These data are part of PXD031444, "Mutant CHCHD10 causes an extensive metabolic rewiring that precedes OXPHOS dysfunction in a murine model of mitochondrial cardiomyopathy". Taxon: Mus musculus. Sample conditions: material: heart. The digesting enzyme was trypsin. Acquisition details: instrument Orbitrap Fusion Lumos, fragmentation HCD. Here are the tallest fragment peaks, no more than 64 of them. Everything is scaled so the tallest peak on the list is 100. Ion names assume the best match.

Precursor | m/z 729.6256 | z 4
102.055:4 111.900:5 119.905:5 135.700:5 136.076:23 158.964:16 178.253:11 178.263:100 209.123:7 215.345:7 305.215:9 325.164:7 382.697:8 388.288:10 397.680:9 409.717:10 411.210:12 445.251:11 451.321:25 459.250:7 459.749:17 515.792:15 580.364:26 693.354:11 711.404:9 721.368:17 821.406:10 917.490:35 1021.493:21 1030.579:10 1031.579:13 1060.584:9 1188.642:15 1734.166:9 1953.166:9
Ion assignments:
mz,ion
451.321,y1
580.364,y2
711.404,y3
693.354,b3
821.406,b5
1021.493,b7
102.055,E immonium
136.076,Y immonium
305.215,cleaved tag
Leading candidate: (tmtpro)-W(ox)GEAGAEYVVESTGVFTTMEK(tmtpro) - 40%